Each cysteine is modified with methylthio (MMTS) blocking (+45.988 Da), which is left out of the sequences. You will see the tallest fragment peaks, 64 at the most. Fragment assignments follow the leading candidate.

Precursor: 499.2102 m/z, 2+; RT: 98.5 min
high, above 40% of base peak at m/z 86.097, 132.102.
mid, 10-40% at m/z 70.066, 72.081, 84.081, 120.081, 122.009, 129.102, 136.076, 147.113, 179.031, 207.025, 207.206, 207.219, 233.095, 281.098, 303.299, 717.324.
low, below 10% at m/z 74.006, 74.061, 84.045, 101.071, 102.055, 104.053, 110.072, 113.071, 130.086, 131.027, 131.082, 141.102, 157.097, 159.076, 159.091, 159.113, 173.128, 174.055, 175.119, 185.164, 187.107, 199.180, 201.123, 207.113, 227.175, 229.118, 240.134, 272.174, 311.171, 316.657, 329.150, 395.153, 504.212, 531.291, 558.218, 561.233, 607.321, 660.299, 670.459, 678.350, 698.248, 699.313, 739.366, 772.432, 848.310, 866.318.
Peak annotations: y1 +L at 132.102, y2 +C at 281.098, b4 at 504.212, b5 +G at 561.233, b6 +V at 660.299, b7 +G at 717.324, b8 +C at 866.318, b7-H2O at 699.313, b8-H2O at 848.310, imm. V at 72.081, imm. E-H2O at 84.045, imm. K-NH3 at 84.081, imm. L/I at 86.097, imm. E at 102.055, imm. M at 104.053
Possible sequences:
1. KMEDGVGCL - secure, 99%
Elemental formula: C39H68N10O14S3 | Precursor mass error: -2.0 ppm | Matched intensity: 43% | Bond coverage: 5 of 8 | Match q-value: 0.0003 | Protein: Myosin-9 (Myh9, Q8VDD5) | Species: Mus musculus

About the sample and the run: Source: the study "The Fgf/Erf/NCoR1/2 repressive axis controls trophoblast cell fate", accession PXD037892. Material from Mus musculus was analysed. The sample: strain: TSGFP trophoblast stem cell line; material: trophoblast stem cells; genotype: Tbl1x-3xFlag overexpression; treatment: PD0325901; dose: 3 µM; extract: anti-FLAG co-immunoprecipitation of nuclear extract, on-bead digest; method: Q Exactive HF. Digestion of the proteins employed trypsin. Note that fragmentation was by HCD.